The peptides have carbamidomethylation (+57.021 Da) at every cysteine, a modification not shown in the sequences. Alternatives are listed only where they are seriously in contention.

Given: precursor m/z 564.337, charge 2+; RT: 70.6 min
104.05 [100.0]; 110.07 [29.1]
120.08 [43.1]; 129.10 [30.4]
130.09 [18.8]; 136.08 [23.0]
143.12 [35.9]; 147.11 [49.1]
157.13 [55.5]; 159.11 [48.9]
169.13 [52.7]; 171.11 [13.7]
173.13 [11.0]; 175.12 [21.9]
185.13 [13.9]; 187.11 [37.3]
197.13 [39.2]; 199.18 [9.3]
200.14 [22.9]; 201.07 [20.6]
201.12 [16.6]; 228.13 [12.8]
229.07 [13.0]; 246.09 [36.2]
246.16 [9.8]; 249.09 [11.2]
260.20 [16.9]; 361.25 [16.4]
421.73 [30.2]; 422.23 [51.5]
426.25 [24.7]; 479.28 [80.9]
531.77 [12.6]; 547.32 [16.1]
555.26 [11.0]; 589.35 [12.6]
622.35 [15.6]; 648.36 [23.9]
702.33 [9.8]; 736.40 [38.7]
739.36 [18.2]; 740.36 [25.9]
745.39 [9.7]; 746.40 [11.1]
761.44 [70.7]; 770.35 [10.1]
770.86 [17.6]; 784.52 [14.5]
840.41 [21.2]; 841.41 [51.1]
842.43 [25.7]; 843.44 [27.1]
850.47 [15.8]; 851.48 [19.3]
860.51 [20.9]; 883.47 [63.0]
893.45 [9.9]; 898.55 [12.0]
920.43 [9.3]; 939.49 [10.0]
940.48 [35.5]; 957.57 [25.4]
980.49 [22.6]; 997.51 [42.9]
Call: GIPVLTGETLK (99%)
Chemical formula: C51H90N12O16
Intensity explained: 24%
Bond coverage: 7 of 10
Measured neutral mass: 1126.659 Da
Residues the ladder does not order: G1-I2, T6-E8
Fragment annotation:
| m/z | ion |
|---|---|
| 129.10 | y1-H2O |
| 130.09 | y1-NH3 |
| 143.12 | a2 |
| 147.11 | y1 |
| 171.11 | b2 |
| 260.20 | y2 |
| 361.25 | y3 |
| 479.28 | y9 2+ |
| 648.36 | y6 |
| 761.44 | y7 |
| 850.47 | b9-H2O |
| 860.51 | y8 |
| 957.57 | y9 |
Looks chimeric with: MNFNNFTIK/2 at m/z 564.78, with b2 246.09, y5 622.35, y6 736.40, y7 883.47, y8 997.51

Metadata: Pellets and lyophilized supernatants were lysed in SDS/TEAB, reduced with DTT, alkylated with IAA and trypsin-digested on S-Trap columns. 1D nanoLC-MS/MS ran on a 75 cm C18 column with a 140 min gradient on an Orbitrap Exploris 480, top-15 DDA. Enzymatic digestion was performed using trypsin. Instrument used: Orbitrap Exploris 480. Fragmentation used: HCD.